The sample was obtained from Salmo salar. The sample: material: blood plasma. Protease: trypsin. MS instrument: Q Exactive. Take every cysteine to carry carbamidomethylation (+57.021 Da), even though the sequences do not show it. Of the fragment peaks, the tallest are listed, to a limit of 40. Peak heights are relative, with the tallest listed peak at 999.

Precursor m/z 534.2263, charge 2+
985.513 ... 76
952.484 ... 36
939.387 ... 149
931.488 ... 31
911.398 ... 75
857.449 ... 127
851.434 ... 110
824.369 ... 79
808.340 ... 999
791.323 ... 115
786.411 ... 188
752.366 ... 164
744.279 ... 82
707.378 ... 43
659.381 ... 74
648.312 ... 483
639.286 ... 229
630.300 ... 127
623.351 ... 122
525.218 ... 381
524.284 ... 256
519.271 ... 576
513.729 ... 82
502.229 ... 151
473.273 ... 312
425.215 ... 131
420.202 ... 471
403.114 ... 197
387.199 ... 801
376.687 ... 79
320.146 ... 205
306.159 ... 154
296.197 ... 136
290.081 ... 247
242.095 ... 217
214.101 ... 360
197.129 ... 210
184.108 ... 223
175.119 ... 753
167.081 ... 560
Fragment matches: {"175.119": "y1 +R", "306.159": "y2 +M", "420.202": "y3 +N", "519.271": "y4 +V", "648.312": "y5 +E", "808.340": "y6 +C", "939.387": "y7 +M", "630.300": "y5-H2O", "791.323": "y6-NH3", "242.095": "b2-H2O", "403.114": "b3-NH3", "744.279": "b6-H2O", "525.218": "precursor-H2O(2+)", "290.081": "int. CE"}
Interpretation: QMCEVNMR (very strong)
Calculated monoisotopic mass: 1066.4358 Da | Error: +2.1 ppm | Explained intensity: 50% | Bond coverage: 7 of 7 | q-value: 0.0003 | Order not shown by the fragments: none
Probable co-eluting peptide: GKEYHQAYVVSYR [z=3] - y3 425.215, y4 524.284, y5 623.351, y6 786.411, y7 857.449, y8 985.513